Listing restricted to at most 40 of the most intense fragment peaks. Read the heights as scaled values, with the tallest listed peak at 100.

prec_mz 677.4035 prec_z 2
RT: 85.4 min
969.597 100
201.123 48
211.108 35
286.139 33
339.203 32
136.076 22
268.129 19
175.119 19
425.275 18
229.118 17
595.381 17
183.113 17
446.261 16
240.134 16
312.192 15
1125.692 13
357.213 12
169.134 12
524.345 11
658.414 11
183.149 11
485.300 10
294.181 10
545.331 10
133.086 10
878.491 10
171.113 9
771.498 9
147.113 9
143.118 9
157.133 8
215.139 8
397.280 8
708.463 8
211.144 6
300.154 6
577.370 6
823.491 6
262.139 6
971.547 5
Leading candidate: Q[+0.9840]VGVPTILVALN[+0.9840]K
Conf.: very high
Mods: deamidation on Q1 and deamidation on N12
Elemental formula: C62H108N14O19
Measured neutral mass: 1352.792 Da
Assigned peaks: {"int. VA-CO": 143.118, "y1": 147.113, "int. VA": 171.113, "a2": 201.123, "b2-H2O": 211.108, "int. TI": 215.139, "b2": 229.118, "y2": 262.139, "b3-H2O": 268.129, "b3": 286.139, "int. PTI-H2O": 294.181, "int. ALN[+0.9840]": 300.154, "int. PTI": 312.192, "y3-H2O": 357.213, "int. ILVA": 397.280, "int. PTIL": 425.275, "y4": 446.261, "y9²⁺": 485.300, "int. PTILV": 524.345, "y5": 545.331, "int. PTILVA": 595.381, "y6": 658.414, "y7": 771.498, "y9": 969.597, "y11": 1125.692}

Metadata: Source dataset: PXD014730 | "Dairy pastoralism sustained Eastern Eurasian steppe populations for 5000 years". Sample details: organism: Homo sapiens (ancient); material: dental calculus; extract: demineralized, SP3 protein extraction. Digestion: trypsin. MS used: Q Exactive.